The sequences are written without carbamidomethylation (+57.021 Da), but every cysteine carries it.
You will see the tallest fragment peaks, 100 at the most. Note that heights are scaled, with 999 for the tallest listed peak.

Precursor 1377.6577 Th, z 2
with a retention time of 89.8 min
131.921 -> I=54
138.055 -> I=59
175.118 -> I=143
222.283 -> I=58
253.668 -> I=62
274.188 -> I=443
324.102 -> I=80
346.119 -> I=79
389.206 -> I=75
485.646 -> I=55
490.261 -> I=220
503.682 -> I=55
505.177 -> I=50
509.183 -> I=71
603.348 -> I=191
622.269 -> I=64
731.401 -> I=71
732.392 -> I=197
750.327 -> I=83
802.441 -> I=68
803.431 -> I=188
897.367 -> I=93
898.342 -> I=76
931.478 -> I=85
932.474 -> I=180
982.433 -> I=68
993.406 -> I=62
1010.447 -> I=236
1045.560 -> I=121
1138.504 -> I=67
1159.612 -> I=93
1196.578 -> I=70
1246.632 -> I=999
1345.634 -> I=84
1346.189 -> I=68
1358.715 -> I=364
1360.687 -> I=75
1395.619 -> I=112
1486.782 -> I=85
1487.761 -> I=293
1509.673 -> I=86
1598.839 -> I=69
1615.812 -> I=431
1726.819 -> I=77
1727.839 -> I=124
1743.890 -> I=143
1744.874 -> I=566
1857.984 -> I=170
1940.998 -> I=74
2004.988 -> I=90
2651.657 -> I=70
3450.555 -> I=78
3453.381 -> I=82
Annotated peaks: 175.118 -> y1+; 274.188 -> y2+; 324.102 -> b2+; 346.119 -> CGQ internal; 490.261 -> y4+; 509.183 -> b4+; 603.348 -> y5+; 622.269 -> b5+; 732.392 -> y6+; 750.327 -> b6+; 803.431 -> y7+; 897.367 -> b7+; 932.474 -> y8+; 993.406 -> b8-NH3+; 1010.447 -> b8+; 1045.560 -> y9+; 1138.504 -> b9+; 1159.612 -> y10+; 1246.632 -> y11+; 1395.619 -> b11+; 1487.761 -> y13+; 1727.839 -> y15-NH3+; 1744.874 -> y15+; 1857.984 -> y16+; 1940.998 -> y17-CH4SO+; 2004.988 -> y17+
Peptide call: YCGQLQM[+15.9949]IQEQISNLEAQ[+0.9840]ITDVR (near certain)
Cleavages seen: 19 of 22 | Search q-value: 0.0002 | Protein: Keratin, type I cytoskeletal 9 (KRT9, P35527) | Neutral mass: 2753.301 Da

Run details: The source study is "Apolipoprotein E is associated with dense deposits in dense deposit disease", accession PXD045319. The sample material stems from Homo sapiens. Sample conditions: material: laser-microdissected glomeruli (FFPE kidney biopsy). Enzyme used for proteolysis: trypsin.